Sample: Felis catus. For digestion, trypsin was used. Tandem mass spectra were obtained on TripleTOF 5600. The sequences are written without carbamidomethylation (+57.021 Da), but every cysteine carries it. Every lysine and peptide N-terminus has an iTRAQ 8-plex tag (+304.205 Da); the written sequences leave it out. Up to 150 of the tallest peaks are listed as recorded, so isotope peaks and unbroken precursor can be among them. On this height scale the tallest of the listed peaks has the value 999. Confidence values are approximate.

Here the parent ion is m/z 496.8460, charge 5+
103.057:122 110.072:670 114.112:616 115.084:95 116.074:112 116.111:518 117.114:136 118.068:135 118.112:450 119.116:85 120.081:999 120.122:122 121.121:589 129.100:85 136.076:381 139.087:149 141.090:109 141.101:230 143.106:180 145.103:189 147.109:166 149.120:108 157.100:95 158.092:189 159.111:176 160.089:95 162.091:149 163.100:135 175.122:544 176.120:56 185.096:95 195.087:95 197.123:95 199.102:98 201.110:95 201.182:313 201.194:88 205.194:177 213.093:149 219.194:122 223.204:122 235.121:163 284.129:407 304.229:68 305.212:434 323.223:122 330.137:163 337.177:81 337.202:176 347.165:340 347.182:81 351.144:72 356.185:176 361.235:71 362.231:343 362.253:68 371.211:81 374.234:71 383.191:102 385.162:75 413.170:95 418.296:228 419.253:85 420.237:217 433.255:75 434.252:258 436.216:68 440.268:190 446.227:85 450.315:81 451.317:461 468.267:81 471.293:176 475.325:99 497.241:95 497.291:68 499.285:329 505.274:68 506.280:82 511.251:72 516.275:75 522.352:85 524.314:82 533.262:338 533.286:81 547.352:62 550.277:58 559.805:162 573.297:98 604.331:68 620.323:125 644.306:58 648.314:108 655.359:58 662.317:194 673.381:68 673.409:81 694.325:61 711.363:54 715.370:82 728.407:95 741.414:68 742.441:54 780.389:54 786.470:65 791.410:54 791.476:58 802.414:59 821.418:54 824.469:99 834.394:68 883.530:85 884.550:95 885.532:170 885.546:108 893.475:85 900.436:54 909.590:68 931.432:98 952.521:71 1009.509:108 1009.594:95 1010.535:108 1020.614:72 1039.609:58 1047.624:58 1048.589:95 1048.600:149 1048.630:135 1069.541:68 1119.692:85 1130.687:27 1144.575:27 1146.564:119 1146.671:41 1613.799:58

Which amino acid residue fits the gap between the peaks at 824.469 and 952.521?
Subtraction gives 128.052, which matches the residue mass of glutamine (Q) (128.059).

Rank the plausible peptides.
GHPDLQGHPADEIFESVGDR (prob. 99%)

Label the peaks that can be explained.
110.072 imm H, 114.112 reporter, 116.111 reporter, 117.114 reporter, 118.112 reporter, 119.116 reporter, 120.122 reporter, 121.121 reporter, 158.092 y1-NH3+, 175.122 y1+, 305.212 tag ion, 330.137 y3-NH3+, 347.165 y3+, 347.182 b4-H2O++, 356.185 b4++, 362.231 b1+, 413.170 internal PADE, 471.293 a2+, 499.285 b2+, 505.274 b7++, 511.251 internal PDLQG, 533.262 y5+, 644.306 y6-H2O+, 648.314 internal PDLQGH, 662.317 y6+, 711.363 b4+, 715.370 b11++, 824.469 b5+, 952.521 b6+, 1144.575 b19-H2O++